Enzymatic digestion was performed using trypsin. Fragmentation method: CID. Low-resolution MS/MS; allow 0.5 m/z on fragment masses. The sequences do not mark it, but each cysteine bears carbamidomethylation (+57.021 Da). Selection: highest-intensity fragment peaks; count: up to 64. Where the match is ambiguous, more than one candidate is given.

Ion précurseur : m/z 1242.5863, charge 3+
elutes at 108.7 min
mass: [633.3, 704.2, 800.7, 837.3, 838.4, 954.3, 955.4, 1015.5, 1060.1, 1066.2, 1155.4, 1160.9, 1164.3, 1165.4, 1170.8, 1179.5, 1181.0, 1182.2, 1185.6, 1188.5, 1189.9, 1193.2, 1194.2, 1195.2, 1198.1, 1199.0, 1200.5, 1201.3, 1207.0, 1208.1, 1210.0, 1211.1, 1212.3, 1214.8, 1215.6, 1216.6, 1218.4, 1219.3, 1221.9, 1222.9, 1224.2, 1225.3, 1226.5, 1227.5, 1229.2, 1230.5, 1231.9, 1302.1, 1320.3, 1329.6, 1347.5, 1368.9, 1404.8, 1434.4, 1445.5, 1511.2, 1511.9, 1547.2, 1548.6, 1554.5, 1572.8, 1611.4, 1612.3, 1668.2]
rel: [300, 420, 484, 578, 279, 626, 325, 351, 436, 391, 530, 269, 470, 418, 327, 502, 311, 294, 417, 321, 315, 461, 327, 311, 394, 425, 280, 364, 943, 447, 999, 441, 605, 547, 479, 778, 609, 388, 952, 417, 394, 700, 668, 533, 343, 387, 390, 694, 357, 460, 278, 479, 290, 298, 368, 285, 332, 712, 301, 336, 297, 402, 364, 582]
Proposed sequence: ISAPPEELPEEQLGEEDLAALESLMEEAAELDEK selected as M+1 (prob. 45%); something else (prob. 55%)
Measured neutral mass: 3724.737 Da (M+1 peak)
Fragment assignments: 633.3 = y5+, 704.2 = y6+, 837.3 = b8+, 838.4 = b8+ isotope, 1060.1 = b20++, 1164.3 = y10+, 1165.4 = y10+ isotope, 1181.0 = b22++, 1347.5 = y12-NH3+, 1511.2 = b28++, 1547.2 = b29++, 1611.4 = b30++, 1668.2 = b31++